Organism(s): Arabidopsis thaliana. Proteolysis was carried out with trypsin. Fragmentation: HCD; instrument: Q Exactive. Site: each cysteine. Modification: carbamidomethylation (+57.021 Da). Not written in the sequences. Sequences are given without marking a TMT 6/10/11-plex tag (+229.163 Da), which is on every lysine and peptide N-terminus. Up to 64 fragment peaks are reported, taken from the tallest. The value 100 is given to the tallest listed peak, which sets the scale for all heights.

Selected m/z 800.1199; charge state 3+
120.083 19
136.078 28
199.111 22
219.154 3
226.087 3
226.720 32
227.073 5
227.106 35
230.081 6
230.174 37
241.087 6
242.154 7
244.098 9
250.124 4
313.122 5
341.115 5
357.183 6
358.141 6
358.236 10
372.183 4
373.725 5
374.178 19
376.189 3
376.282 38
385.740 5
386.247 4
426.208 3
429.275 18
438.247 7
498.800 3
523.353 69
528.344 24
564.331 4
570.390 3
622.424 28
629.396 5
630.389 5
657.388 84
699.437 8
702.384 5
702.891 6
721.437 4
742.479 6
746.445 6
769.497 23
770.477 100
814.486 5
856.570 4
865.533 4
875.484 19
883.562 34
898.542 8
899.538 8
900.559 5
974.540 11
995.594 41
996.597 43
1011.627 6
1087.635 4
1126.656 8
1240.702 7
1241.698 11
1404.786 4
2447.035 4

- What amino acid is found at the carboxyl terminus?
  It is lysine (K).

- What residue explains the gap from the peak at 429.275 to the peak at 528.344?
  It works out to 99.069, which fits valine (V) (residue mass 99.068).

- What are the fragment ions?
  770.477 (b5) | 657.388 (b4) | 523.353 (y2) | 996.597 (y6+i) | 995.594 (y6) | 376.282 (y1) | 230.174 (cleaved tag) | 227.106 (int(PE)) | 883.562 (b6) | 136.078 (imm(Y)) | 622.424 (y3) | 528.344 (b3) | 769.497 (y4) | 199.111 (int(PE-CO)) | 120.083 (imm(F)) | 374.178 (int(PEF)) | 429.275 (b2) | 1241.698 (b9+i) | 358.236 (b1) | 244.098 (int(QD)) | 1126.656 (b8) | 899.538 (y5+i) | 898.542 (y5) | 242.154 (int(LQ)) | 1240.702 (b9) | 230.081 (int(DN)) | 1011.627 (b7) | 358.141 (int(QDN)) | 742.479 (a5) | 357.183 (int(LQD)) | 629.396 (a4) | 376.189 (int(EFV))

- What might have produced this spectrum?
  QAVELLQDNYPEFVFK (confident)

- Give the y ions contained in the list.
  y1, y2, y3, y4, y5 and y6.

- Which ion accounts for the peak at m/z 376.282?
  The ion observed at m/z 376.282 is y1. It represents the last residue (K), charge 1+.

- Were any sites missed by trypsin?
  None.

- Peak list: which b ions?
  b1, b2, b3, b4, b5, b6, b7, b8 and b9.